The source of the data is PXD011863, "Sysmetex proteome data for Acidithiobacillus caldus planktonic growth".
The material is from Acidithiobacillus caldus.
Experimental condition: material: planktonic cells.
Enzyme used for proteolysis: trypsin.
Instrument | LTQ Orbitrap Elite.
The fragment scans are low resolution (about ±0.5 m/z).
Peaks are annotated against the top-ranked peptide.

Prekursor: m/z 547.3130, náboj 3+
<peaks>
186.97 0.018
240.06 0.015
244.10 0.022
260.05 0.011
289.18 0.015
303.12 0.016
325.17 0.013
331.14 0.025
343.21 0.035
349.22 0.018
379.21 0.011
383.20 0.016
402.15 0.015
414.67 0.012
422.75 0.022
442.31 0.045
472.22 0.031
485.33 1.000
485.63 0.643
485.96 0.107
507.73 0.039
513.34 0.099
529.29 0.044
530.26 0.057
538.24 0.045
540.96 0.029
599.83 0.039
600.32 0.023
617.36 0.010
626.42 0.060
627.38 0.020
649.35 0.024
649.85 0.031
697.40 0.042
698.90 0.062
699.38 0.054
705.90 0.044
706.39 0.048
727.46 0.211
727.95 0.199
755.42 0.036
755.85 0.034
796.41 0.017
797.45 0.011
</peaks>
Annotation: 244.10: y2 | 343.21: y3 | 442.31: y4 | 513.34: y5 | 626.42: y6 | 697.40: y7 | 422.75: y8++ | 727.46: y14++ | 485.33: y14+++ | 796.41: b8 | 472.22: b9++ | 599.83: b12++ | 649.35: b13++ | 698.90: b14++ | 627.38: y6 M+1 | 797.45: b8 M+1
Best hit: DAPVKPGMFALAVVPK (99%)
Modifications: none
Bonds covered: 8 of 15
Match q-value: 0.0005
Source protein: Efflux transporter periplasmic adaptor subunit (BAE30_05715, A0A1E7YXL7)
Measured neutral mass: 1638.917 Da
Residues the ladder does not order: D1-A2, P3-M8, P15-K16